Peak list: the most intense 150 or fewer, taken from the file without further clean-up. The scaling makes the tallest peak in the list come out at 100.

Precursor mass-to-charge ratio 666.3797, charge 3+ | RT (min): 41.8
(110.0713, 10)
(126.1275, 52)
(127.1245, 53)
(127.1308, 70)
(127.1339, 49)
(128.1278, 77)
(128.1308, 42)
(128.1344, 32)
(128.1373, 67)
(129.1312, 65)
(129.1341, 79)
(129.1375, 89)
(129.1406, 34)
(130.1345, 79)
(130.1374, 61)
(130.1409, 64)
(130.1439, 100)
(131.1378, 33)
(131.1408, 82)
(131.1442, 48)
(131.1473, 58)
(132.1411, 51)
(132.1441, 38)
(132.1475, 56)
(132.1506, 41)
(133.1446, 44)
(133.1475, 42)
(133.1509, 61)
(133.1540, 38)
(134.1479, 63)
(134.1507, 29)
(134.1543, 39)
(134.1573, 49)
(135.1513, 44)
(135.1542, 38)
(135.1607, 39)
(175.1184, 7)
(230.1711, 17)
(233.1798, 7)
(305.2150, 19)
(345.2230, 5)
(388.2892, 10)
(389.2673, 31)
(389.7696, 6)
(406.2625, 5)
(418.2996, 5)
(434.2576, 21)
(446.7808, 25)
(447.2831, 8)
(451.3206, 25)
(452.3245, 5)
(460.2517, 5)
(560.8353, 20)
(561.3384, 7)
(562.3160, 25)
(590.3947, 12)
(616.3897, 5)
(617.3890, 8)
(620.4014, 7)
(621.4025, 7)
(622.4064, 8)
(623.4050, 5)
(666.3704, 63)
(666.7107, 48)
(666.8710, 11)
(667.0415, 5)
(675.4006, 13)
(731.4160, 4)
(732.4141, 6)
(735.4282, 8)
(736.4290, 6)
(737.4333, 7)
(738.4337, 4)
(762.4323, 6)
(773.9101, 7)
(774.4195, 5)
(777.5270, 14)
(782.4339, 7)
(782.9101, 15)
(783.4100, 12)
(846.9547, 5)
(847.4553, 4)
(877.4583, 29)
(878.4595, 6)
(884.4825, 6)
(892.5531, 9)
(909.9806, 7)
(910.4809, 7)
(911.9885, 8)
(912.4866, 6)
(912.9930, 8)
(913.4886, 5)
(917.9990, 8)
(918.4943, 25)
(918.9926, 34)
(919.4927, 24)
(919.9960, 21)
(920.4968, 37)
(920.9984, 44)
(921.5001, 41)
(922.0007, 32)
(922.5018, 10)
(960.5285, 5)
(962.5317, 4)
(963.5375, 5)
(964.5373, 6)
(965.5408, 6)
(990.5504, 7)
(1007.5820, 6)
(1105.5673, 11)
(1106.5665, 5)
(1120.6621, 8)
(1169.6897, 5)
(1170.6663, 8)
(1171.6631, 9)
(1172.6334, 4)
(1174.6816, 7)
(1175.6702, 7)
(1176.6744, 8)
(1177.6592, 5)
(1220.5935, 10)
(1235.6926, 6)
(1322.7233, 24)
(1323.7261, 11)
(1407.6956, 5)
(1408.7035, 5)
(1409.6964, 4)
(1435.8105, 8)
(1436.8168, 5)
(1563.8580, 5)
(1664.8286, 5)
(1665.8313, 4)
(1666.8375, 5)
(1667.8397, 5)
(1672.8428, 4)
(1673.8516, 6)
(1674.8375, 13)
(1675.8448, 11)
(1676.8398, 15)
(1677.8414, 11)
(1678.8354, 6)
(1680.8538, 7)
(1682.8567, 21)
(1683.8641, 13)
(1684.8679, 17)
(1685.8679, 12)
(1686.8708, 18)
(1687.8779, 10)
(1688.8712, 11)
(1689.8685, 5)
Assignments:
| m/z | ion |
|---|---|
| 451.32 | y1 |
| 777.53 | y4 |
| 389.27 | y4²⁺ |
| 892.55 | y5 |
| 446.78 | y5²⁺ |
| 1007.58 | y6 |
| 1120.66 | y7 |
| 560.84 | y7²⁺ |
| 1235.69 | y8 |
| 1322.72 | y9 |
| 1435.81 | y10 |
| 1563.86 | y11 |
| 782.43 | y11²⁺ |
| 434.26 | b1 |
| 562.32 | b2 |
| 675.40 | b3 |
| 762.43 | b4 |
| 877.46 | b5 |
| 990.55 | b6 |
| 1105.57 | b7 |
| 1220.59 | b8 |
| 773.91 | b11²⁺ |
| 590.39 | y2-NH3 |
| 406.26 | a1 |
| 305.22 | tag ion |
| 126.13 | reporter |
| 127.12 | reporter |
| 127.13 | reporter |
| 127.13 | reporter |
| 128.13 | reporter |
| 128.13 | reporter |
| 128.13 | reporter |
| 128.14 | reporter |
| 129.13 | reporter |
| 129.13 | reporter |
| 129.14 | reporter |
| 129.14 | reporter |
| 130.13 | reporter |
| 130.14 | reporter |
| 130.14 | reporter |
| 130.14 | reporter |
| 131.14 | reporter |
| 131.14 | reporter |
| 131.14 | reporter |
| 131.15 | reporter |
| 132.14 | reporter |
| 132.14 | reporter |
| 132.15 | reporter |
| 132.15 | reporter |
| 133.14 | reporter |
| 133.15 | reporter |
| 133.15 | reporter |
| 133.15 | reporter |
| 134.15 | reporter |
| 134.15 | reporter |
| 134.15 | reporter |
| 134.16 | reporter |
| 135.15 | reporter |
| 135.15 | reporter |
| 135.16 | reporter |
| 389.77 | y4²⁺ iso1 |
| 447.28 | y5²⁺ iso1 |
| 452.32 | y1 iso1 |
| 561.34 | y7²⁺ iso1 |
| 878.46 | b5 iso1 |
| 1106.57 | b7 iso1 |
| 1323.73 | y9 iso1 |
| 1436.82 | y10 iso1 |
Peptide candidates:
1) (+304.21)-EQISDIDDAVRK(+304.21) (prob. 0.99)
Mods: a TMTpro tag on the N-terminus and a TMTpro tag on K12; Calculated monoisotopic mass: 1996.1086 Da; Protein: Activated RNA polymerase II transcriptional coactivator p15 (SUB1, P53999); Protein's organism: Homo sapiens; Precursor neutral mass: 1996.117 Da

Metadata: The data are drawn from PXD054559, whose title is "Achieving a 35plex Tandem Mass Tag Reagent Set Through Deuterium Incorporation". The specimen is from Homo sapiens. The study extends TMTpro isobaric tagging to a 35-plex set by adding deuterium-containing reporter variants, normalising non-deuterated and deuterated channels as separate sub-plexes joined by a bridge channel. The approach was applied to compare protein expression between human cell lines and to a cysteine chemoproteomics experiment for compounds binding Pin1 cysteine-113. Sample details: material: cells. Proteolytic enzyme: trypsin. Peptides were fragmented with HCD.